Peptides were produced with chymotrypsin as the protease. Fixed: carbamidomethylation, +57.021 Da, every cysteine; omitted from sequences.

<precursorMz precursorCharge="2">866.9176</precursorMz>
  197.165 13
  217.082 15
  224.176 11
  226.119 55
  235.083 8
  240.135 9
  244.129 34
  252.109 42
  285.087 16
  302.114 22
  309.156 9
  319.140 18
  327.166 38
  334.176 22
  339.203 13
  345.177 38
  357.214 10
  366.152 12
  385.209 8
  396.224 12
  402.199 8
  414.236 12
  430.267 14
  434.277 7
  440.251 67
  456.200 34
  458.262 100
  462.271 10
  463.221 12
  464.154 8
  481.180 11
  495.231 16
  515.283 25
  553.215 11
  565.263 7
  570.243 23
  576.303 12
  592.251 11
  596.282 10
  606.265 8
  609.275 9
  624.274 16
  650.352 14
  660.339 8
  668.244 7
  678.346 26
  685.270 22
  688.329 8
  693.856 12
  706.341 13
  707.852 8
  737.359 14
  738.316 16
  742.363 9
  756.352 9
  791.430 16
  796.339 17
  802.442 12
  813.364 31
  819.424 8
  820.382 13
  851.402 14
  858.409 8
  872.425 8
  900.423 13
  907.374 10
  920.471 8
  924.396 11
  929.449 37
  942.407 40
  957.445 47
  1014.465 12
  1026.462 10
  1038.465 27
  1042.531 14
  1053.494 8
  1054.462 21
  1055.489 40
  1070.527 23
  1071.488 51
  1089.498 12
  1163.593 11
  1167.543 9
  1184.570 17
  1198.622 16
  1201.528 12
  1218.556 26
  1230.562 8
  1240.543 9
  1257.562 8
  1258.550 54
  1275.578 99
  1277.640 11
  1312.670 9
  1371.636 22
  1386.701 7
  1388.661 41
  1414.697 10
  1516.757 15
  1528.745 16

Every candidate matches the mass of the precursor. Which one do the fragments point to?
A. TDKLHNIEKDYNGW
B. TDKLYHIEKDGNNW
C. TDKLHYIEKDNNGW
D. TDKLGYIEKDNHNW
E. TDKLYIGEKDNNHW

D: TDKLGYIEKDNHNW.

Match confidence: 0.99
Peak labels:
ion	m/z
b4	458.262
y10	1275.578
b4-18	440.251
y10-17	1258.550
int NH	252.109
y11	1388.661
y7	942.407
y8	1055.489
b3-18	327.166
b3	345.177
int DK	244.129
y3	456.200
y6	813.364
y8-17	1038.465
y9	1218.556
b6	678.346
b5	515.283
y4	570.243
y2-17	302.114
y11-17	1371.636
int LGY	334.176
y5	685.270
y2	319.140
y6-17	796.339
b13	1528.745
b7	791.430
int KDNH	495.231
y12	1516.757
b2	217.082
a4	430.267
a6	650.352
int GYIE	463.221
int NHN	366.152
y9-17	1201.528
int DKLG	414.236
b11	1277.640
y7-18	924.396
int DNHN	481.180
y4-17	553.215
b10	1163.593
b12	1414.697
int DKL	357.214
int KLGY	462.271
b8	920.471
precursor-17(2+)	858.409
b12(2+)	707.852
y10-18	1257.562
b6-18	660.339
a12	1386.701
y5-17	668.244